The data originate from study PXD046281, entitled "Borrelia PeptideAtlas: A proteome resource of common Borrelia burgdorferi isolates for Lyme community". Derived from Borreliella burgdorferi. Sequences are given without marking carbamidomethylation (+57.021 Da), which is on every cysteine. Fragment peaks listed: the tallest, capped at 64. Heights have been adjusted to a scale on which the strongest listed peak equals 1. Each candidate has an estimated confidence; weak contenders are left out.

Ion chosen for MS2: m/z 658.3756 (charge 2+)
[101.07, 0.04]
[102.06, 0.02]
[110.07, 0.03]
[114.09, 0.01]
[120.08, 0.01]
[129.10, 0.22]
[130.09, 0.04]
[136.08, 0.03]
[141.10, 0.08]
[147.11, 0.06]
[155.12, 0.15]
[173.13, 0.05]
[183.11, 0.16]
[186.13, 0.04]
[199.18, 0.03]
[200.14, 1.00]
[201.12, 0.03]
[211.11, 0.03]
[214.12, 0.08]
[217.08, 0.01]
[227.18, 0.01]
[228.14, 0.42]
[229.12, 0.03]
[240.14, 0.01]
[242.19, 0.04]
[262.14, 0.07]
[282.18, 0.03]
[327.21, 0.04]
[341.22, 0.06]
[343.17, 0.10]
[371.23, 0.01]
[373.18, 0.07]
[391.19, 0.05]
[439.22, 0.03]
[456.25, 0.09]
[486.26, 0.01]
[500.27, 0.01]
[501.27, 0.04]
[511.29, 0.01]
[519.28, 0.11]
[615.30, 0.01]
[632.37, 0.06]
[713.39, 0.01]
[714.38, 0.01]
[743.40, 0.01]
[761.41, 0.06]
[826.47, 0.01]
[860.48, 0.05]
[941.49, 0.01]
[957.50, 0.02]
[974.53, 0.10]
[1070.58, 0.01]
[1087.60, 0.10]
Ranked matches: not identified